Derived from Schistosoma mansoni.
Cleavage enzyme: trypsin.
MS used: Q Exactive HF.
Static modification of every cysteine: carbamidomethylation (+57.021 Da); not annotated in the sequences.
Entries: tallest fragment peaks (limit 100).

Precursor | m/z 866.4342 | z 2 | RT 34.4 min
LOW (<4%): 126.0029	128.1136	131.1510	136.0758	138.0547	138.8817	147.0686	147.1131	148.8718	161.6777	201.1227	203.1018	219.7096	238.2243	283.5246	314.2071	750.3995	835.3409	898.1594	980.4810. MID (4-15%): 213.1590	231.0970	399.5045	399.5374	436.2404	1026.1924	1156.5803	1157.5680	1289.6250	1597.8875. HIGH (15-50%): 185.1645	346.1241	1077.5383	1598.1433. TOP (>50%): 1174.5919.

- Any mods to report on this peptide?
  No modifications to list.

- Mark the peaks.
  y1 +K at 147.1131, y4 +TTS at 436.2404, y7 +NTV at 750.3995, y9 +TE at 980.4810, y10 +P at 1077.5383, y11 +P at 1174.5919, y12 +D at 1289.6250, b2 +IV at 213.1590, b3 +T at 314.2071, y11-H2O at 1156.5803, y11-NH3 at 1157.5680, a2 at 185.1645, internal VT at 201.1227, internal TT at 203.1018, internal TE at 231.0970, internal TED at 346.1241

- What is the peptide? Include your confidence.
  IVTEDPPTENTVTTSK [confident]

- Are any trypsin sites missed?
  Zero missed sites.

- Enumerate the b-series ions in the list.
  b2 and b3.

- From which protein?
  peptidylprolyl isomerase (A0A3Q0KHB7), residues 918 to 933.